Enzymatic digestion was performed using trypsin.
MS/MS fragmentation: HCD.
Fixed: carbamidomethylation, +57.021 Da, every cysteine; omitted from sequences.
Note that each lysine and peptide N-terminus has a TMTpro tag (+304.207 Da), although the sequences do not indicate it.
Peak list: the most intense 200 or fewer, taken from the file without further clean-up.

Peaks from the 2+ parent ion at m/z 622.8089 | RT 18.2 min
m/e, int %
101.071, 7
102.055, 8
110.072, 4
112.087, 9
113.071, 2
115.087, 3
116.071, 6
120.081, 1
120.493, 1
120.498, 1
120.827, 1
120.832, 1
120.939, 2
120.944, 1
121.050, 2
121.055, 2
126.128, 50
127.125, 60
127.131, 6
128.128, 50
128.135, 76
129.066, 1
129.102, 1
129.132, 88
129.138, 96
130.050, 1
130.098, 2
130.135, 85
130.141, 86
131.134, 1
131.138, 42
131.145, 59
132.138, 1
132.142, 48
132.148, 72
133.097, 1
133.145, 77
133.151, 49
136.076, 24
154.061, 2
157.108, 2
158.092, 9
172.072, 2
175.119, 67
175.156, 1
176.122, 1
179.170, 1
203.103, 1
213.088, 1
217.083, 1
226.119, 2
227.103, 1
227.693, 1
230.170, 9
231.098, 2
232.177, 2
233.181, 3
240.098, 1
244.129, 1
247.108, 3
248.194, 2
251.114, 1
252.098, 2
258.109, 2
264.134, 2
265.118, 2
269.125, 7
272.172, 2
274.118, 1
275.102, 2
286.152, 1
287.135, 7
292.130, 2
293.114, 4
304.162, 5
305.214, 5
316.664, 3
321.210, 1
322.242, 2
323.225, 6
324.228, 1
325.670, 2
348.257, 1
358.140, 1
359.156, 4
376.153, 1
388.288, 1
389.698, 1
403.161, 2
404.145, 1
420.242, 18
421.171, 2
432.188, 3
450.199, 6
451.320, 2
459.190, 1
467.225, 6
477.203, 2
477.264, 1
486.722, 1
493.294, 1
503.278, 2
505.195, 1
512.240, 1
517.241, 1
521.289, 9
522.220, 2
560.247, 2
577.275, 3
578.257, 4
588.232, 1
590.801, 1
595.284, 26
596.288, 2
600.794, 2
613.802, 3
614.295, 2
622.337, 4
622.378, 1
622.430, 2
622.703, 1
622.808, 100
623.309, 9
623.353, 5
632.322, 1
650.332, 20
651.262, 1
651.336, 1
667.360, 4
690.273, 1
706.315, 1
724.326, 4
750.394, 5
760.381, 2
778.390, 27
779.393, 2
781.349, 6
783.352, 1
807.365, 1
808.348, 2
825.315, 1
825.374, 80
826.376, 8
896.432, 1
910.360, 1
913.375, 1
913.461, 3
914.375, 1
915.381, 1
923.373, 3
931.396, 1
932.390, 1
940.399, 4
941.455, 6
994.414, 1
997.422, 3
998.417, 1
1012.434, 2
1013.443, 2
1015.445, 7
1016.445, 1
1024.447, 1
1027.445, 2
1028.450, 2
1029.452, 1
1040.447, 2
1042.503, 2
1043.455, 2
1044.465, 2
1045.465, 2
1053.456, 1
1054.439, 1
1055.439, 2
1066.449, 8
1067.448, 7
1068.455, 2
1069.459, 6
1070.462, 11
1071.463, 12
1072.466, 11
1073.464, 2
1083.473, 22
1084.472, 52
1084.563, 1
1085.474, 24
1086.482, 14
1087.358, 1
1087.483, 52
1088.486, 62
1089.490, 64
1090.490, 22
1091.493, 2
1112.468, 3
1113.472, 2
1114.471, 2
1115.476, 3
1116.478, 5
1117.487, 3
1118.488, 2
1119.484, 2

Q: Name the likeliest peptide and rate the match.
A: DTEQYER
Posterior probability: 0.99

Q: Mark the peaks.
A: 101.071 [imm. Q] | 102.055 [imm. E] | 112.087 [imm. R-17] | 126.128 [reporter ion] | 127.125 [reporter ion] | 127.131 [reporter ion] | 128.128 [reporter ion] | 128.135 [reporter ion] | 129.132 [reporter ion] | 129.138 [reporter ion] | 130.135 [reporter ion] | 130.141 [reporter ion] | 131.134 [reporter ion] | 131.138 [reporter ion] | 131.145 [reporter ion] | 132.138 [reporter ion] | 132.142 [reporter ion] | 132.148 [reporter ion] | 133.145 [reporter ion] | 133.151 [reporter ion] | 136.076 [imm. Y] | 157.108 [y_1-18] | 158.092 [y_1-17] | 175.119 [y_1] | 176.122 [y_1 M+1] | 203.103 [TE-28 internal] | 213.088 [TE-18 internal] | 231.098 [TE internal] | 240.098 [EQ-18 internal] | 258.109 [EQ internal] | 264.134 [QY-28 internal] | 265.118 [YE-28 internal] | 275.102 [YE-18 internal] | 286.152 [y_2-18] | 287.135 [y_2-17] | 292.130 [QY internal] | 293.114 [YE internal] | 304.162 [y_2] | 305.214 [tag ion] | 359.156 [TEQ internal] | 403.161 [EQY-18 internal] | 420.242 [b_1] | 421.171 [EQY internal] | 450.199 [y_3-17] | 467.225 [y_3] | 493.294 [a_2] | 503.278 [b_2-18] | 521.289 [b_2] | 522.220 [TEQY internal] | 577.275 [y_4-18] | 578.257 [y_4-17] | 595.284 [y_4] | 596.288 [y_4 M+1] | 613.802 [prec-18^2] | 614.295 [prec-17^2] | 622.808 [prec^2] | 623.309 [prec^2 M+1] | 632.322 [b_3-18] | 650.332 [b_3] | 651.336 [b_3 M+1] | 706.315 [y_5-18] | 724.326 [y_5] | 750.394 [a_4] | 760.381 [b_4-18] | 778.390 [b_4] | 779.393 [b_4 M+1] | 807.365 [y_6-18] | 808.348 [y_6-17] | 825.374 [y_6] | 826.376 [y_6 M+1] | 913.461 [a_5] | 941.455 [b_5]

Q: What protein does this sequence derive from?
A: Periodic tryptophan protein 1 homolog (PWP1, Q13610, Homo sapiens), residues 134 to 140.